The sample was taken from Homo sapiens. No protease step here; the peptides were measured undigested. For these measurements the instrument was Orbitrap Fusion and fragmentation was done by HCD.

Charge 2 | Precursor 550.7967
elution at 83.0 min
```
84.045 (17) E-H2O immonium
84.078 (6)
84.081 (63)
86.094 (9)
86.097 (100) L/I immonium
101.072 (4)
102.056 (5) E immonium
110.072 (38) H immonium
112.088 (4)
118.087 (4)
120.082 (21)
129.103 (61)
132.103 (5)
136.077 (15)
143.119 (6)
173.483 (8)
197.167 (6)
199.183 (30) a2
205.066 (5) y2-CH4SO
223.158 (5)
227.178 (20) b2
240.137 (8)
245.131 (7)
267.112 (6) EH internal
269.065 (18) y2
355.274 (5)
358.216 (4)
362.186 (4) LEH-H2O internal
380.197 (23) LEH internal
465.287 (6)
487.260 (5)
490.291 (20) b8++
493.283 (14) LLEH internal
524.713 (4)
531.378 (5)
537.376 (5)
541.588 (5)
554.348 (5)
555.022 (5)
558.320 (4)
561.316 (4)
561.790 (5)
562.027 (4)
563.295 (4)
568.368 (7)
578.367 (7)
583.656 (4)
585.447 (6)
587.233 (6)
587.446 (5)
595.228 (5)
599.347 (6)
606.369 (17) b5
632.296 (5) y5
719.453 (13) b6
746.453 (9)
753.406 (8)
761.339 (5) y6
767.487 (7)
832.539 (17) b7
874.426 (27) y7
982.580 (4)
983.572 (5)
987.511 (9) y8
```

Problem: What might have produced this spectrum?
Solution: ILLEHIIM(ox)C, 99%

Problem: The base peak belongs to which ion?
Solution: The peak at m/z 86.097 is L/I immonium: the immonium ion of leucine or isoleucine.